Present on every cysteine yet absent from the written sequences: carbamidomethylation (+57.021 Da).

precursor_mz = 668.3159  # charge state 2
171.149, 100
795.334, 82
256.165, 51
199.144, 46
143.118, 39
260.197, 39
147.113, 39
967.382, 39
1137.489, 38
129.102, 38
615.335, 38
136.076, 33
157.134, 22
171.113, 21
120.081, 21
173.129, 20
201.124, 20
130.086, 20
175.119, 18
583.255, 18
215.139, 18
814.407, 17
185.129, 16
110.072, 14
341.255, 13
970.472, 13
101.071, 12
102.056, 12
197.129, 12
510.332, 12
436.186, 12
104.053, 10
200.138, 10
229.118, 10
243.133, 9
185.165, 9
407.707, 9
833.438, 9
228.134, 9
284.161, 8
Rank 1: VVGIGDPDFCEK
ID confidence: confident, 99%
Mods: only the fixed ones | Chemical formula: C58H90N14O20S | Theoretical neutral mass: 1334.6177 Da | Mass error: -0.3 ppm | Explained intensity: 60% | Cleavages seen: 7 of 11 | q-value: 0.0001 | Source protein: Uncharacterized protein (GL50803_0010901, D3KGJ1) | Residues: 161-172 | Taxon: Giardia intestinalis
Fragment ions:
171.149, 100 "a2"
795.334, 82 "y6"
256.165, 51 "b3"
199.144, 46 "b2"
143.118, 39 "int(GI-CO)"
260.197, 39 "?"
147.113, 39 "y1"
967.382, 39 "y8"
1137.489, 38 "y10"
129.102, 38 "y1-H2O"
615.335, 38 "?"
136.076, 33 "?"
157.134, 22 "?"
171.113, 21 "int(GI)"
120.081, 21 "immonium F"
173.129, 20 "?"
201.124, 20 "?"
130.086, 20 "y1-NH3"
175.119, 18 "?"
583.255, 18 "y4"
215.139, 18 "?"
814.407, 17 "?"
185.129, 16 "?"
110.072, 14 "?"
341.255, 13 "?"
970.472, 13 "?"
101.071, 12 "?"
102.056, 12 "immonium E"
197.129, 12 "?"
510.332, 12 "?"
436.186, 12 "y3"
104.053, 10 "?"
200.138, 10 "?"
229.118, 10 "?"
243.133, 9 "?"
185.165, 9 "?"
407.707, 9 "?"
833.438, 9 "?"
228.134, 9 "int(GIG)"
284.161, 8 "?"

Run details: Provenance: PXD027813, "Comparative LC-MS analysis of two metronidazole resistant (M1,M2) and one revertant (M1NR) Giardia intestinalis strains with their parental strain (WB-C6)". The sample originates from Giardia lamblia ATCC 50803. The sample: material: trophozoite cells; medium: TYI-S-33; strain: WB-C6; genotype: parental, metronidazole sensitive. Protease for the digest: trypsin. Mass spectrometer Q Exactive Plus, fragmentation HCD.